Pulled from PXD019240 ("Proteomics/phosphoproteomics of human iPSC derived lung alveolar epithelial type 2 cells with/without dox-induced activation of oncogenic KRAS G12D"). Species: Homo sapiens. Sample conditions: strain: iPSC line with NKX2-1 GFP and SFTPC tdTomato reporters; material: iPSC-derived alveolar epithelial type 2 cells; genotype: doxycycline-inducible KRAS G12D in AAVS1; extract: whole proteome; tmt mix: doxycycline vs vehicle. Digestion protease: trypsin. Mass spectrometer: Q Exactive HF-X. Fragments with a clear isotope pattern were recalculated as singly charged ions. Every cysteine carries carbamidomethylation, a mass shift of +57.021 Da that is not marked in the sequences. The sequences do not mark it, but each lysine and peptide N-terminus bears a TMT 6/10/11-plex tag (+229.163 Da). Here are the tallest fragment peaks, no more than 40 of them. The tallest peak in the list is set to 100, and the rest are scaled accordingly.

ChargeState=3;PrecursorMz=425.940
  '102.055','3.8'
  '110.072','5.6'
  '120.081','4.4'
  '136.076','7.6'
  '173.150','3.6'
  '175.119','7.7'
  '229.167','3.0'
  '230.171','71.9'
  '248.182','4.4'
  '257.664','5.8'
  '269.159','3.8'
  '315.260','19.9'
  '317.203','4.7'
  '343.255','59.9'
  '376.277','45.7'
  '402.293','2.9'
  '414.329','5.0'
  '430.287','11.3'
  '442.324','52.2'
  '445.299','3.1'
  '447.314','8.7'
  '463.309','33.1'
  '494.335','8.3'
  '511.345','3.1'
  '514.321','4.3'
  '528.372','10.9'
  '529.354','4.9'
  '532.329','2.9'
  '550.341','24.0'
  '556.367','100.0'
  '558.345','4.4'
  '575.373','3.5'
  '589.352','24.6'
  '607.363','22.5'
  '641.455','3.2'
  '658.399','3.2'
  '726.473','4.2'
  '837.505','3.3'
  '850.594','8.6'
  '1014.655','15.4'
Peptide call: IVNLGSSK (prob. 99%)
Mods: only the fixed ones
Elemental formula: C51[13C]8H104N12[15N]2O16
From protein: PHD finger-like domain-containing protein 5A (PHF5A, Q7RTV0)
Protein positions: 88-95
Precursor neutral mass: 1274.798 Da
Order not fixed by the main ion series: none
Peak assignments:
  '102.055','3.8' = ?
  '110.072','5.6' = ?
  '120.081','4.4' = ?
  '136.076','7.6' = ?
  '173.150','3.6' = ?
  '175.119','7.7' = ?
  '229.167','3.0' = ?
  '230.171','71.9' = whole tag
  '248.182','4.4' = ?
  '257.664','5.8' = ?
  '269.159','3.8' = ?
  '315.260','19.9' = a1
  '317.203','4.7' = ?
  '343.255','59.9' = b1
  '376.277','45.7' = y1
  '402.293','2.9' = ?
  '414.329','5.0' = a2
  '430.287','11.3' = ?
  '442.324','52.2' = b2
  '445.299','3.1' = y2-H2O
  '447.314','8.7' = ?
  '463.309','33.1' = y2
  '494.335','8.3' = ?
  '511.345','3.1' = ?
  '514.321','4.3' = ?
  '528.372','10.9' = a3
  '529.354','4.9' = ?
  '532.329','2.9' = y3-H2O
  '550.341','24.0' = y3
  '556.367','100.0' = b3
  '558.345','4.4' = ?
  '575.373','3.5' = ?
  '589.352','24.6' = y4-H2O
  '607.363','22.5' = y4
  '641.455','3.2' = ?
  '658.399','3.2' = ?
  '726.473','4.2' = b5
  '837.505','3.3' = ?
  '850.594','8.6' = ?
  '1014.655','15.4' = ?